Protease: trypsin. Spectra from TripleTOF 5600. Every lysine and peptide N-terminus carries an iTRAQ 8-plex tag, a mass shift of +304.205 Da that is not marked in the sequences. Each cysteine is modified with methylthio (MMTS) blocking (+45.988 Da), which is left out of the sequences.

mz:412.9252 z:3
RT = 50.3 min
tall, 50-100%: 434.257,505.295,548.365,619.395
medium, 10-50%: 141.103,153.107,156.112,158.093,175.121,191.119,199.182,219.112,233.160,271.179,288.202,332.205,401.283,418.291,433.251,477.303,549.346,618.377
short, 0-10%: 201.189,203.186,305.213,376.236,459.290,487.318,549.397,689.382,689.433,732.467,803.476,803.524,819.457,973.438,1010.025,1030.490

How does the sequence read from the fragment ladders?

The precursor sits at m/z 412.9252 with charge 3+, so the neutral mass is 1235.754 Da.

Reading from the C-terminal end, the y series starts at water plus a proton (19.018):
y1 175.121: +156.103 = R
y2 288.202: +113.081 = L/I
y3 401.283: +113.081 = L/I
y4 548.365: +147.082 = F
y5 619.395: +71.030 = A
y6 732.467: +113.072 = L/I
y7 803.524: +71.057 = A
From the last y ion to the intact peptide (MH+): 433.24 = E with the terminal +304.21

b ladder as read from the N-terminus, with a proton (1.007) as the base:
b1 434.257: +433.250 = E with the terminal +304.21
b2 505.295: +71.038 = A
b3 618.377: +113.082 = L/I

Matched peptide: EALAFIIR. Calculated mass: 1235.754 Da. Telling L from I takes more than these masses.

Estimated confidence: 99%
Fragment ions: 434.257 b(1), 505.295 b(2), 619.395 y(5), 548.365 y(4), 401.283 y(3), 288.202 y(2), 175.121 y(1), 618.377 b(3), 271.179 y(2)-NH3, 191.119 AF-CO internal, 219.112 AF internal, 477.303 a(2), 158.093 y(1)-NH3, 305.213 intact tag, 732.467 y(6), 803.524 y(7)